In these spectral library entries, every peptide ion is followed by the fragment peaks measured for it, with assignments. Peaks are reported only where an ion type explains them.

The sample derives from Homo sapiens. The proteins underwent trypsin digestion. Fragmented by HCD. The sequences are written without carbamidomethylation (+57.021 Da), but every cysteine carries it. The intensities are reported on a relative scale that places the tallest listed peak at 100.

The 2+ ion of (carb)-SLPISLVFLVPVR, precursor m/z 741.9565
120.081/9 Imm-F,
175.119/29 y1,
183.149/51 internal LP-28,
211.144/21 internal LP,
226.119/17 b2-18,
244.129/7 b2,
280.166/32 internal PIS-18,
298.176/31 internal PIS,
341.182/17 b3,
354.214/14 y3-17,
360.230/6 internal LVF,
371.240/51 y3,
411.261/16 internal LPIS,
454.267/9 b4,
470.309/26 y4,
510.331/10 internal PISLV,
523.288/8 b5-18,
583.392/19 y5,
636.372/13 b6-18,
730.461/65 y6,
829.530/53 y7,
942.613/24 y8,
1029.646/100 y9,
1142.729/25 y10,
1239.786/48 y11
Estimated probability: 0.99

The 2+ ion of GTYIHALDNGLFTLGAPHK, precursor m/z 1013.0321
207.124/18 internal PH-28,
209.103/19 internal HA,
235.119/50 internal PH,
284.172/18 y2,
304.128/49 b3-18,
322.139/23 b3,
363.215/16 y3-18,
381.223/100 y3,
509.282/40 y5,
544.289/27 a5,
572.280/42 b5,
615.326/10 a6,
643.319/72 b6,
723.407/10 y7,
756.402/29 b7,
787.423/14 y15-17(2+),
795.918/54 y15(2+),
870.477/11 y8,
871.450/25 b17(2+),
1004.024/9 precursor-18(2+),
1004.525/27 precursor-17(2+),
1154.624/36 y11,
1269.644/39 y12,
1382.732/41 y13,
1383.741/42 y13 iso1,
1453.781/56 y14,
1573.812/23 b15,
1590.840/35 y15,
1591.833/45 y15 iso1,
1644.842/27 b16
Estimated probability: 0.99

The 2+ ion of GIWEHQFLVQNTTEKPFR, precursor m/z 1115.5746
159.092/36 Imm-W,
175.119/19 y1,
266.124/21 internal HQ,
419.240/92 y3,
547.336/72 y4,
595.297/34 a5,
623.292/40 b5,
751.349/67 b6,
872.958/53 y14(2+),
878.466/15 y7,
898.414/37 b7,
937.477/16 y15(2+),
992.519/34 y8,
1011.506/39 b8,
1030.521/28 y16(2+),
1107.065/73 precursor-17(2+),
1110.573/37 b9,
1120.571/76 y9,
1219.638/69 y10,
1332.723/63 y11,
1479.791/100 y12,
1590.832/16 y13-17,
1591.825/18 y13-17 iso1,
1607.855/44 y13,
1811.905/15 b15,
1812.906/26 b15 iso1
Estimated probability: 0.99